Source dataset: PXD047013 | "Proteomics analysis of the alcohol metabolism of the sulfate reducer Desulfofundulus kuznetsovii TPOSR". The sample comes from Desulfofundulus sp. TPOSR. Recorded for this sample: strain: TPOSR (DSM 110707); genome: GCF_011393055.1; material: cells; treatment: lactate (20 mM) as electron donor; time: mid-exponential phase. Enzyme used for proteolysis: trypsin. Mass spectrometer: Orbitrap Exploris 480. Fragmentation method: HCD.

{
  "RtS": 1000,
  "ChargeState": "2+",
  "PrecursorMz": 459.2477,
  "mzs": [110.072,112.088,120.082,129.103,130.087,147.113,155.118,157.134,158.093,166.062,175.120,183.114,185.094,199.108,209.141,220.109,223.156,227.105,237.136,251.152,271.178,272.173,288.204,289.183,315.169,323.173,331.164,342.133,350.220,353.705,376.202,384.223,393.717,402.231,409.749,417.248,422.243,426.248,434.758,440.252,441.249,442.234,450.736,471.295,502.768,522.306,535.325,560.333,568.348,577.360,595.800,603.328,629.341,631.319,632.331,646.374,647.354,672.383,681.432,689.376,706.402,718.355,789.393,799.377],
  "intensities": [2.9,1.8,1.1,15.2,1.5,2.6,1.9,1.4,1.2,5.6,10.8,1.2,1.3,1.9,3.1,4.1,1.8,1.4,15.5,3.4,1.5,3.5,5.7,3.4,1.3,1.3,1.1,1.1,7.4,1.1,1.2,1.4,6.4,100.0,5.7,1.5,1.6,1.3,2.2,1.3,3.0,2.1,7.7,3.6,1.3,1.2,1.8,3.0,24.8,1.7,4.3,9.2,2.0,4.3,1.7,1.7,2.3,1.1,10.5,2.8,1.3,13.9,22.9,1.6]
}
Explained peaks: y1 (175.12), y2 (288.20), y3 (417.25), y4 (603.33), y5 (718.36), y6 (789.39), b3 (315.17), y1-NH3 (158.09), y2-NH3 (271.18), b2-NH3 (183.11), p-NH3(2+) (450.74), imm R-NH3 (112.09)
Rank 1: KADWELR - 99%
Calculated mass: 916.4767 Da; Mass error: +4.6 ppm; Explained intensity: 22%; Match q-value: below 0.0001